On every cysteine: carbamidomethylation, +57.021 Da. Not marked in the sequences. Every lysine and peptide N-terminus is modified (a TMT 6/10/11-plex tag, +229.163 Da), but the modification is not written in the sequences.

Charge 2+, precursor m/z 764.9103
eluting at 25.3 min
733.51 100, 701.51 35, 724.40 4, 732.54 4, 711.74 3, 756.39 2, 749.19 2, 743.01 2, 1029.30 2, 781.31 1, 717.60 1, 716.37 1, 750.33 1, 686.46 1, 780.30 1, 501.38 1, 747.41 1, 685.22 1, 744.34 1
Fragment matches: none
Sequence: GVTM(+15.99)DVGM(+15.99)TK
Confidence in the match: low
Observed mass: 1527.806 Da

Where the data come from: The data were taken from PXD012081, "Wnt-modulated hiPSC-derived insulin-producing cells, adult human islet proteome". Sample: Homo sapiens. Experimental condition: run type: fraction series; material: hiPSC-derived pancreatic endocrine cells and adult pancreatic islets (mixed in TMT pool); extract: basic pH reversed-phase peptide fraction. Proteins were digested with trypsin. MS/MS on Orbitrap Fusion, fragmentation by CID. Fragment masses are of low resolution, good to about 0.5 m/z.